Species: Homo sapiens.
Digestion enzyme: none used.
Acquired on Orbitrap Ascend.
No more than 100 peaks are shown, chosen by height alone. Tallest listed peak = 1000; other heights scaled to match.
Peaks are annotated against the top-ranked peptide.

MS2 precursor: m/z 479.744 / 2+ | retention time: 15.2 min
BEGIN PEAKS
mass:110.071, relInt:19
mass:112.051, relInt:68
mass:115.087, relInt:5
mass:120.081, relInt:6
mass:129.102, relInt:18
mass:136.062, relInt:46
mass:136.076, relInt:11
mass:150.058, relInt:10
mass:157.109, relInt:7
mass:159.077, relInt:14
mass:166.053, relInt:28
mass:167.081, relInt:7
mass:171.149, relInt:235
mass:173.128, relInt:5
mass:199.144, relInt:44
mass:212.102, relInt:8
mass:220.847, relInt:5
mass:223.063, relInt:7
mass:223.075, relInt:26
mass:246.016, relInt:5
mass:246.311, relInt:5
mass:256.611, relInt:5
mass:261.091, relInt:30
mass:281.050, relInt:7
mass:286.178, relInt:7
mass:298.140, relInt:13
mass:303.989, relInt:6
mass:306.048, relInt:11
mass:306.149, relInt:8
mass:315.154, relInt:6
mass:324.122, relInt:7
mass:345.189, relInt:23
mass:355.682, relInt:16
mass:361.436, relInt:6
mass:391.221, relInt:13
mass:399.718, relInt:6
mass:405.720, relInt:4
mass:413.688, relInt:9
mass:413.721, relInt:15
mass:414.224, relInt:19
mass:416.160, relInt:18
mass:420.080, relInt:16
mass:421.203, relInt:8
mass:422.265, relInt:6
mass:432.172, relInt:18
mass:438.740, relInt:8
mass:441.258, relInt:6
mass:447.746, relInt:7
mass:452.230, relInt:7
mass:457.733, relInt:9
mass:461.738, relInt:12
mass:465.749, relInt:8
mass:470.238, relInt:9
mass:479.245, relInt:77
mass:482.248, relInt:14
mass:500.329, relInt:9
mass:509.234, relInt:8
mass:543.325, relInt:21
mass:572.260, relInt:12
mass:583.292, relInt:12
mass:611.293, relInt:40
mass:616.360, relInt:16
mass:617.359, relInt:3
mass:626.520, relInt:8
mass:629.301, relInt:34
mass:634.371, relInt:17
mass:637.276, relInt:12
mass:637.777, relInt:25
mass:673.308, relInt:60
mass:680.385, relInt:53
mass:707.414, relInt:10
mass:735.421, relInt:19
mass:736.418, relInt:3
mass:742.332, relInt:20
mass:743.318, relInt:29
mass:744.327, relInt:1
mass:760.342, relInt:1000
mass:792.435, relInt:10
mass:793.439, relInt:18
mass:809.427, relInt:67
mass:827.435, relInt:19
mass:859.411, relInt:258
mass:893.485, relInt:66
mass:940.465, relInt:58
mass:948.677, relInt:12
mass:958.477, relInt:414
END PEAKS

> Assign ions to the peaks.
150.058 = y1 +M; 416.160 = y3 +HE; 572.260 = y4 +R; 673.308 = y5 +T; 760.342 = y6 +S; 859.411 = y7 +V; 199.144 = b2 +VV; 286.178 = b3 +S; 543.325 = b5 +TR; 680.385 = b6 +H; 809.427 = b7 +E; 261.091 = y2-H2O; 742.332 = y6-H2O; 743.318 = y6-NH3; 421.203 = y7-H2O++; 171.149 = a2; 958.477 = precursor; 345.189 = internal STR; 482.248 = internal STRH; 110.071 = imm(H); 744.327 = y6-NH3 isotope

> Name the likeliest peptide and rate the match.
1. VVSTRHEM: secure

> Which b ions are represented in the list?
b2, b3, b5, b6 and b7.

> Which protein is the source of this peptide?
Cullin-associated NEDD8-dissociated protein 1 (CAND1, Q86VP6), residues 360 to 367.

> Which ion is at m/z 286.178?
m/z: 286.178 | Ion: b3 | Description: the first 3 residues (VVS), charge 1+